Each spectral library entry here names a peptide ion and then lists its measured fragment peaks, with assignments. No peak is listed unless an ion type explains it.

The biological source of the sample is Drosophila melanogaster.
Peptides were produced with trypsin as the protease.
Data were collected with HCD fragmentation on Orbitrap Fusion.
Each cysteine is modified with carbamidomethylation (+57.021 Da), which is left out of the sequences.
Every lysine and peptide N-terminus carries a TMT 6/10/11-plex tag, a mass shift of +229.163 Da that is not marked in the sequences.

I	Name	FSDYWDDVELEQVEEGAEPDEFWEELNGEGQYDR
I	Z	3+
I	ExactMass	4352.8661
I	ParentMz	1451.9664
|m/z|I|assignment|
|---|---|---|
|1158.492|1000|b7|
|579.298|676|b3|
|742.360|593|b4|
|175.119|525|y1|
|1386.600|509|b9|
|230.170|412|tag ion|
|342.129|396|int EPD|
|638.289|348|y5|
|213.087|327|int PD|
|824.353|327|y7|
|1984.843|307|y16 isotope|
|1257.561|257|b8|
|1044.470|254|b6 isotope|
|489.198|251|int PDEF|
|1051.482|228|y9|
|928.438|222|b5|
|938.395|217|y8|
|1499.691|201|b10|
|1983.835|200|y16|
|1043.466|196|b6|
|1309.564|194|y11|
|215.139|191|int EL-CO|
|229.118|189|int VE|
|1180.519|187|y10|
|241.081|179|int EE-H2O|
|159.092|174|Imm-W|
|377.238|169|b1|
|453.207|160|y3|
|245.076|145|int DE|
|120.081|140|Imm-F|
|243.133|136|int EL|
|136.076|136|Imm-Y|
|228.134|127|int QV|
|259.093|126|int EE|
|258.108|122|int EQ|
|921.364|103|y8-NH3|
Reliability: 99%